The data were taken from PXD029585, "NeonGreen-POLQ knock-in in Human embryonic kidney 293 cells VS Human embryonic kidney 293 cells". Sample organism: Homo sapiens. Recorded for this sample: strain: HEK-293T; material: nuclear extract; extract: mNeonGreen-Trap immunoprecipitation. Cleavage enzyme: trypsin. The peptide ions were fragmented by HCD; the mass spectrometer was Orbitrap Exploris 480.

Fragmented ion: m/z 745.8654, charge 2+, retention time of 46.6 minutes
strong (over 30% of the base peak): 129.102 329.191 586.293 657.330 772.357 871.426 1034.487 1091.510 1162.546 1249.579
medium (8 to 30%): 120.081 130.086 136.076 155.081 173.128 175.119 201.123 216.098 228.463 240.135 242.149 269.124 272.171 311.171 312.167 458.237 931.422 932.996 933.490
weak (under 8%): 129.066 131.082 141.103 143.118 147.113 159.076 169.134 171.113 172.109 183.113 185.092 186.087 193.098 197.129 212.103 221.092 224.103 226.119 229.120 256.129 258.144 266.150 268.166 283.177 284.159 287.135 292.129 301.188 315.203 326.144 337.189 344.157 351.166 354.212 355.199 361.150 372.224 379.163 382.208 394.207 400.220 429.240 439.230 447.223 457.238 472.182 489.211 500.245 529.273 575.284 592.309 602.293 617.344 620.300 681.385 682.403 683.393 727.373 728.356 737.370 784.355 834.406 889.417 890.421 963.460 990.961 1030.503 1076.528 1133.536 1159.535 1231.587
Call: AGLSAGYVDAGAEPGR
Estimated confidence: almost certain, 99%
PTMs: none | Explained intensity: 67% | Bonds covered: 12 of 15 | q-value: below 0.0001 | Protein's organism: Homo sapiens
Assigned peaks: 129.066 = b2; 131.082 = int SA-CO; 136.076 = Y immonium; 143.118 = int GL-CO; 155.081 = int PG; 159.076 = int SA; 171.113 = int GL; 173.128 = int LS-CO; 175.119 = y1; 183.113 = int LS-H2O; 193.098 = int GY-CO; 201.123 = int LS; 216.098 = int SAG; 221.092 = int GY; 240.135 = int GLS-H2O; 242.149 = b3; 258.144 = int GLS; 292.129 = int AGY; 311.171 = b4-H2O; 312.167 = y3-NH3; 329.191 = y3; 372.224 = a5; 379.163 = int SAGY; 382.208 = b5-H2O; 400.220 = b5; 439.230 = b6-H2O; 457.238 = b6; 458.237 = y4; 529.273 = y5; 586.293 = y6; 592.309 = a7; 602.293 = b7-H2O; 620.300 = b7; 657.330 = y7; 772.357 = y8; 834.406 = b9; 871.426 = y9; 1034.487 = y10; 1091.510 = y11; 1162.546 = b13; 1249.579 = y13